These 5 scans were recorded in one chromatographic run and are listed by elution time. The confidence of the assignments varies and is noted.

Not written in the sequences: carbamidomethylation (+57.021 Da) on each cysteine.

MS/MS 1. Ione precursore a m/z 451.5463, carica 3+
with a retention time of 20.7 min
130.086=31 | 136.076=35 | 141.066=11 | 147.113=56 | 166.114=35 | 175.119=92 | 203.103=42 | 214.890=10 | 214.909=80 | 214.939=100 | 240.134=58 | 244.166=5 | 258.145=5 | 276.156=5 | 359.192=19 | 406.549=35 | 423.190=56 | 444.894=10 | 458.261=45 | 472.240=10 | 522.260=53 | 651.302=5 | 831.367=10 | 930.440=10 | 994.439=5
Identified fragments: 147.11 -> y1+, 276.16 -> y2+, 423.19 -> y3+, 522.26 -> y4+, 651.30 -> y5+, 994.44 -> y8+, 359.19 -> b3+, 458.26 -> b4+, 831.37 -> b7+, 930.44 -> b8+, 130.09 -> y1-NH3+, 258.15 -> y2-H2O+, 203.10 -> a2+, 472.24 -> internal Q(+0.98)KVD
Matches:
1. TQ(+0.98)KVDEEVM(+15.99)EK (98%)
Modifications: deamidation on Q2 and oxidation on M9 | Calculated monoisotopic mass: 1351.6177 Da | Order not fixed by the main ion series: T1-K3, D5-E6

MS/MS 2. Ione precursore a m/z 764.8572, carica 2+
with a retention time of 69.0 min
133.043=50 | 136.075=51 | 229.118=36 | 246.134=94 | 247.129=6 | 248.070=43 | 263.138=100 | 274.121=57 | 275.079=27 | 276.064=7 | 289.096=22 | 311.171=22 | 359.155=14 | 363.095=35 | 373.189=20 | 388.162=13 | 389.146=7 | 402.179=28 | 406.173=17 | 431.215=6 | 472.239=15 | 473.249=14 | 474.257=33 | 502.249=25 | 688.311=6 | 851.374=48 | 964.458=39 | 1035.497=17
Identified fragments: 406.17 -> y3+, 359.16 -> b3+, 472.24 -> b4+, 688.31 -> b6+, 851.37 -> b7+, 964.46 -> b8+, 1035.50 -> b9+, 229.12 -> y2-NH3+, 388.16 -> y3-H2O+, 389.15 -> y3-NH3+, 133.04 -> imm. C(cam), 136.08 -> imm. Y
Matches:
1. DKDLSEYLASCNL via the M+1 peak (99%)
Modifications: only the fixed ones | Calculated monoisotopic mass: 1526.6923 Da | Order not fixed by the main ion series: D1-D3, S5-E6, C11-L13

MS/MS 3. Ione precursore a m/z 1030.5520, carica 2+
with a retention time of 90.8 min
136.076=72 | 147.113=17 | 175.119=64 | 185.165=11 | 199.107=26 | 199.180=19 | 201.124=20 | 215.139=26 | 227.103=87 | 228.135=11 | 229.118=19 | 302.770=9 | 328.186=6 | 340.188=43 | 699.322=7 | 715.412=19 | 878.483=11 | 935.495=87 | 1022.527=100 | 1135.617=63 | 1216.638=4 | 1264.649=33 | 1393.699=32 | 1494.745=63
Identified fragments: 175.12 -> y1+, 715.41 -> y6+, 878.48 -> y7+, 935.50 -> y8+, 1022.53 -> y9+, 1135.62 -> y10+, 1264.65 -> y11+, 1393.70 -> y12+, 1494.75 -> y13+, 199.18 -> a2+, 199.11 -> internal PE-CO, 201.12 -> internal LS, 215.14 -> internal LT, 227.10 -> internal PE, 340.19 -> internal LPE, 699.32 -> internal PELTEE, 136.08 -> imm. Y
Matches:
1. ILPELTEELSGYGLQQ(+0.98)LR (50%)
2. ILPELTEELSGYGLQ(+0.98)QLR (45%)
The doubt is over which residue is modified.

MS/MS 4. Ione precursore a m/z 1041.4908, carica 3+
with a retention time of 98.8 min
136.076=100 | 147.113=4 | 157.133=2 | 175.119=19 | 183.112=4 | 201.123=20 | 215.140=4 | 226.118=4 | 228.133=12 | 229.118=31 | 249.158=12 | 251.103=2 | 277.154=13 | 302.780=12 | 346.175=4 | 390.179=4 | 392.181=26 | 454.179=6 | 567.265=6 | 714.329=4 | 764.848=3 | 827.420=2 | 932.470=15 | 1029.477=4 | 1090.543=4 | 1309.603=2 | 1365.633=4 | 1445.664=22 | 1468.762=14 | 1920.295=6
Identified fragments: 147.11 -> y1+, 454.18 -> y3+, 567.27 -> y4+, 714.33 -> y5+, 827.42 -> y6+, 1365.63 -> y22++, 229.12 -> b2+, 392.18 -> b3+, 390.18 -> y3-CH4SO+, 201.12 -> a2+, 249.16 -> internal YL-CO, 277.15 -> internal YL, 136.08 -> imm. Y
Matches:
1. IN(+0.98)YLDEDTVFALDTDYKNYLFLCM(+15.99)K via the M+1 peak (85%)
2. another sequence or form (15%)
Modifications: deamidation on N2 and oxidation on M24 | Calculated monoisotopic mass: 3120.4348 Da | Order not fixed by the main ion series: I1-N2, L4-Y19, C23-M24

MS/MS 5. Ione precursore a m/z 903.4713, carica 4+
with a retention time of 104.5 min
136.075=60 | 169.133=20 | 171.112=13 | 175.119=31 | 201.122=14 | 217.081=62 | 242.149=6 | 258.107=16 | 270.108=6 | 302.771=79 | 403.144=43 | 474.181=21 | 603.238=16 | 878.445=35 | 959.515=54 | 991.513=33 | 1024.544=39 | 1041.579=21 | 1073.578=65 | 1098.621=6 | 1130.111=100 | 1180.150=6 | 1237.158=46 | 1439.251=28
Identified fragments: 175.12 -> y1+, 878.45 -> y8+, 991.51 -> y9+, 959.52 -> y18++, 1073.58 -> y20++, 1130.11 -> y21++, 1237.16 -> y23++, 217.08 -> b2+, 403.14 -> b4+, 474.18 -> b5+, 1041.58 -> y20-CH4SO++, 270.11 -> b3-H2O+, 603.24 -> b6-H2O+, 171.11 -> internal LG, 201.12 -> internal VT, 242.15 -> internal LGA, 258.11 -> internal ADA
Matches:
1. TDADAFLGAFQDVLVENVTKGEAVKITGLM(+15.99)GVER via the M+1 peak (85%)
2. another sequence or form (15%)
Modifications: oxidation on M30 | Calculated monoisotopic mass: 3608.8396 Da | Order not fixed by the main ion series: T1-D2, A3-D4, F6-Q11, D12-V13, V15-E16, N17-K25, T27-E33

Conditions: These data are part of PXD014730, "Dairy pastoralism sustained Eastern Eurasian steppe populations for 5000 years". Dental calculus demineralized, proteins extracted with a modified SP3 protocol, digested and analysed by LC-MS/MS on a Thermo Q Exactive. Recorded for this sample: organism: Homo sapiens (ancient); material: dental calculus; extract: demineralized, SP3 protein extraction. Enzymatic digestion was performed using trypsin. Instrument of acquisition: Q Exactive.